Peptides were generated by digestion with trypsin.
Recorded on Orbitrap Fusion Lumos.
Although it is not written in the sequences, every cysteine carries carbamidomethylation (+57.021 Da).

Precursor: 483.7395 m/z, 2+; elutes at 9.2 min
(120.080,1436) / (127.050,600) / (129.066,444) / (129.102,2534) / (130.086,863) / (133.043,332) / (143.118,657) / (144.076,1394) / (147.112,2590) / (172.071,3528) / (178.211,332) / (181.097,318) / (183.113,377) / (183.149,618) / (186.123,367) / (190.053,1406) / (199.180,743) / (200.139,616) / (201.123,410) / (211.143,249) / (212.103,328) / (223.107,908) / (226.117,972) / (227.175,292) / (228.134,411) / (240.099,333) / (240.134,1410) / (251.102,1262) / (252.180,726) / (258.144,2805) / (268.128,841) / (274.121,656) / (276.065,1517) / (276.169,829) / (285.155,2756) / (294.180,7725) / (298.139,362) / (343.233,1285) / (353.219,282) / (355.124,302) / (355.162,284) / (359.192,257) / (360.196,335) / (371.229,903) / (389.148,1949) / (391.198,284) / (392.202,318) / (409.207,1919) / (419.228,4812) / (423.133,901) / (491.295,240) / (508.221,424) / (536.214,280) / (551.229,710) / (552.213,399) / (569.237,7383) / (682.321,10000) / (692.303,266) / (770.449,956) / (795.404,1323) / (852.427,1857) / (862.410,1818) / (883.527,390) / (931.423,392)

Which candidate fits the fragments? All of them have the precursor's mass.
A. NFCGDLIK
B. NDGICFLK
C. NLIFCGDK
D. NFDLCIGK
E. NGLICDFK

Answer: E
Matching b and y ions: 2 for A, 2 for B, 4 for C, 2 for D and 9 for E.

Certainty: 0.99
Fragment assignments:
mz,ion
682.321,y5
294.180,y2
569.237,y4
172.071,b2
285.155,b3
147.112,y1
129.102,y1-H2O
389.148,int. ICD
409.207,y3
852.427,y7
276.065,int. CD
120.080,imm F
144.076,a2
795.404,y6
423.133,int. CDF
130.086,y1-NH3
268.128,b3-NH3
276.169,y2-H2O
199.180,int. LI-CO
551.229,y4-H2O
274.121,int. IC
552.213,y4-NH3
133.043,imm C(cam)
227.175,int. LI
391.198,y3-H2O
536.214,int. ICDF